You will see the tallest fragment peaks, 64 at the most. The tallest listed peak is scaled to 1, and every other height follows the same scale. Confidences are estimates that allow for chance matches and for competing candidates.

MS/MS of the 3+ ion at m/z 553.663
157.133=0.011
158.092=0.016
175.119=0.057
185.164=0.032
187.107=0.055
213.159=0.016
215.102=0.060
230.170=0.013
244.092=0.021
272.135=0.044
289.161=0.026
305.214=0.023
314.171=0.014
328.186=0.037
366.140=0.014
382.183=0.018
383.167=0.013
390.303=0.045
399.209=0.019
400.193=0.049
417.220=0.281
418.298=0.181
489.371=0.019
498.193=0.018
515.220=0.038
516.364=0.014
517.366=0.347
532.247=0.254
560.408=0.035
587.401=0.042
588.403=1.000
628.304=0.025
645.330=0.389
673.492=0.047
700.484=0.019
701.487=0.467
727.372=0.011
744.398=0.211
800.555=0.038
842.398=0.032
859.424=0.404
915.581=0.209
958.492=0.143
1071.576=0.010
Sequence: (+304.21)-LVAIVDVIDQNR (0.99)
PTMs: a TMTpro tag on the N-terminus; Chemical formula: C67[13C]7H128N18[15N]2O22; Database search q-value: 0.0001; Observed mass: 1657.967 Da
Labelled peaks: 175.119 = y1 | 289.161 = y2 | 417.220 = y3 | 532.247 = y4 | 645.330 = y5 | 744.398 = y6 | 859.424 = y7 | 958.492 = y8 | 1071.576 = y9 | 418.298 = b1 | 517.366 = b2 | 588.403 = b3 | 701.487 = b4 | 800.555 = b5 | 915.581 = b6 | 158.092 = y1-NH3 | 272.135 = y2-NH3 | 399.209 = y3-H2O | 400.193 = y3-NH3 | 515.220 = y4-NH3 | 628.304 = y5-NH3 | 727.372 = y6-NH3 | 842.398 = y7-NH3 | 390.303 = a1 | 489.371 = a2 | 560.408 = a3 | 673.492 = a4 | 185.164 = internal IV-CO | 187.107 = internal VD-CO | 213.159 = internal IV | 215.102 = internal VD | 244.092 = internal DQ | 314.171 = internal VDV | 328.186 = internal IVD | 305.214 = intact tag

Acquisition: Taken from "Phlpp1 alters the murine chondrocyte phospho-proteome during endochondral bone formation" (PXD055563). Taxon: Mus musculus. Recorded for this sample: material: chondrocytes; extract: total protein (unenriched); fraction: 12. Proteolytic enzyme: trypsin. Source instrument: Orbitrap Fusion Lumos.